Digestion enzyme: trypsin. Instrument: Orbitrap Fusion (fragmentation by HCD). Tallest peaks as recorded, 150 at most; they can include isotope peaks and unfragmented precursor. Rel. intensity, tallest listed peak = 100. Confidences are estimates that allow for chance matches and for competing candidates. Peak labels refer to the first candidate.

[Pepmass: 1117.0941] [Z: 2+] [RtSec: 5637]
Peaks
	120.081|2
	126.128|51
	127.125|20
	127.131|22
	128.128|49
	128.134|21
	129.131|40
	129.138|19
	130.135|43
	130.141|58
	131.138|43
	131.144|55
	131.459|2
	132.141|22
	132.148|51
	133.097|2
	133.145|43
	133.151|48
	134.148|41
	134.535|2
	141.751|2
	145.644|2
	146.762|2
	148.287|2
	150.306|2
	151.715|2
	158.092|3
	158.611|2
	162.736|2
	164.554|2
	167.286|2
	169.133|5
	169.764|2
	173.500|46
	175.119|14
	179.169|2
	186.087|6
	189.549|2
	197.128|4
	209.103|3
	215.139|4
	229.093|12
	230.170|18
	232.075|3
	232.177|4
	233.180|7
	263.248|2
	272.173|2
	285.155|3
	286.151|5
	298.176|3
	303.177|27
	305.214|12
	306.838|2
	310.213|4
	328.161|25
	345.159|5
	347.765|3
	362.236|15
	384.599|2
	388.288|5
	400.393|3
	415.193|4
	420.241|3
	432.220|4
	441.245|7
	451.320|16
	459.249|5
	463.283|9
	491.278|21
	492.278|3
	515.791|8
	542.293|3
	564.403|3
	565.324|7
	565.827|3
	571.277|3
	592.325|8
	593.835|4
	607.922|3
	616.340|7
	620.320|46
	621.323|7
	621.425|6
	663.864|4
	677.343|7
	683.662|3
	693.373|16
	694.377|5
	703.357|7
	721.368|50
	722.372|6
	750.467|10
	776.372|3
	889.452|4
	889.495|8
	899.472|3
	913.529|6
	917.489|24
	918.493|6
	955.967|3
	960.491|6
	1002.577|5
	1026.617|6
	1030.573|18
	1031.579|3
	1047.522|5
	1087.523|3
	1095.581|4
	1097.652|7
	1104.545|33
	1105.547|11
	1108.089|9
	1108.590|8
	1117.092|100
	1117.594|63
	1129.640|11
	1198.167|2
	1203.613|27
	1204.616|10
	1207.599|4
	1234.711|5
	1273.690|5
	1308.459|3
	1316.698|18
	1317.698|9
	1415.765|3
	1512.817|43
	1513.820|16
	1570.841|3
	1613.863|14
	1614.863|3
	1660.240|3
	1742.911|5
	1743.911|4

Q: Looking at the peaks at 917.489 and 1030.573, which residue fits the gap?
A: The interval measures 113.084 and matches leucine or isoleucine (L/I), residue mass 113.084.

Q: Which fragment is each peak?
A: y1 +R at 175.119, y2 +Q at 303.177, y3 +E at 432.220, y5 +AL at 616.340, y6 +C(+57.02) at 776.372, y7 +L at 889.452, y8 +A at 960.491, y9 +S at 1047.522, y10 +G at 1104.545, y11 +V at 1203.613, y12 +I at 1316.698, y13 +V at 1415.765, y14 +P at 1512.817, y15 +T at 1613.863, y16 +E at 1742.911, b1 +(+304.21)-G at 362.236, b2 +E at 491.278, b3 +E at 620.320, b4 +T at 721.368, b6 +PV at 917.489, b7 +I at 1030.573, b8 +V at 1129.640, b10 +GS at 1273.690, y1-NH3 at 158.092, y2-NH3 at 286.151, y3-NH3 at 415.193, y10-NH3 at 1087.523, b4-H2O at 703.357, b6-H2O at 899.472, a2 at 463.283, a3 at 592.325, a4 at 693.373, a6 at 889.495, a7 at 1002.577, parent-H2O++ at 1108.089, parent++ at 1117.092, PV-CO internal at 169.133, PV internal at 197.128, C(+57.02)A internal at 232.075, TPV internal at 298.176, PVI internal at 310.213, ALC(+57.02) internal at 345.159, intact tag at 305.214, reporter at 126.128, reporter at 127.125, reporter at 127.131, reporter at 128.128, reporter at 128.134, reporter at 129.131, reporter at 129.138, reporter at 130.135, reporter at 130.141, reporter at 131.138, reporter at 131.144, reporter at 132.141, reporter at 132.148, reporter at 133.145, reporter at 133.151, reporter at 134.148, b2 iso1 at 492.278, b3 iso1 at 621.323, a4 iso1 at 694.377, b4 iso1 at 722.372, b6 iso1 at 918.493, b7 iso1 at 1031.579, y10 iso1 at 1105.547, parent-H2O++ iso1 at 1108.590, parent++ iso1 at 1117.594, y11 iso1 at 1204.616, y12 iso1 at 1317.698, y14 iso1 at 1513.820, y15 iso1 at 1614.863, y16 iso1 at 1743.911

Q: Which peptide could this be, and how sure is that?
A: (+304.21)-GEETPVIVGSALC(+57.02)ALEQR
Probability correct: 99%
Next best: none found

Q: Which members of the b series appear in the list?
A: b1, b2, b3, b4, b6, b7, b8 and b10.

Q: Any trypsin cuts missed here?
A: No missed cleavages.

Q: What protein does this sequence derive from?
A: Elongation factor Tu, mitochondrial (Tufm, P85834), residues 210 to 227 (shared; other genes: 1).